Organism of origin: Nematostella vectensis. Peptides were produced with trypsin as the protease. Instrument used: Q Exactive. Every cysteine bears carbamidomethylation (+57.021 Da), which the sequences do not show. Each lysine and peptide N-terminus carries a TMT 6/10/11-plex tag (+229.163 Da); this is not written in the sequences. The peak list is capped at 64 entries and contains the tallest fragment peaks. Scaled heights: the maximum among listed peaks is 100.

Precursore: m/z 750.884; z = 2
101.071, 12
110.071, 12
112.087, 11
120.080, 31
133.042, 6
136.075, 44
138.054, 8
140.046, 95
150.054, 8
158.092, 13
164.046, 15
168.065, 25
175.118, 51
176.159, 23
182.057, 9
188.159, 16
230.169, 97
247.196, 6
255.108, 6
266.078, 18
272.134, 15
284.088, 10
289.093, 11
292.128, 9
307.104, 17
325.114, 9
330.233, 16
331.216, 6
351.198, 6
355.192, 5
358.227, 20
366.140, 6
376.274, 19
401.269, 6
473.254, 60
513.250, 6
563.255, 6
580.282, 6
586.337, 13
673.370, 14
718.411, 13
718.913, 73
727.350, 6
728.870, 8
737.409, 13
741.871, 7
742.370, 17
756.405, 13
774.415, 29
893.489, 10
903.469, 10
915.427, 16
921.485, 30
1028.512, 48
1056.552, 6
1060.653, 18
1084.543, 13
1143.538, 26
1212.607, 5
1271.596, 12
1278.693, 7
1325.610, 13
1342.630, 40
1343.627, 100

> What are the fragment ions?
whole tag = 230.17; b2 = 473.25; y1 = 175.12; y8 = 1028.51; imm Y = 136.08; imm F = 120.08; b6 = 921.49; b5 = 774.42; y9 = 1143.54; b1 = 358.23; p-17^2 = 742.37; a1 = 330.23; y7 = 915.43; y2-17 = 272.13; b4 = 673.37; b7 = 1084.54; b3 = 586.34; b5-18 = 756.41; y1-17 = 158.09; imm Q = 101.07; imm R-17 = 112.09; a6 = 893.49; b6-18 = 903.47; p-18^2 = 741.87; y4 = 580.28; a7 = 1056.55; y5 = 727.35; y4-17 = 563.26; b8 = 1212.61

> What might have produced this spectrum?
* QDLSTFYQNR [99%]

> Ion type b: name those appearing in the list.
b1, b2, b3, b4, b5, b6, b7 and b8.

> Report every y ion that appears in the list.
y1, y4, y5, y7, y8 and y9.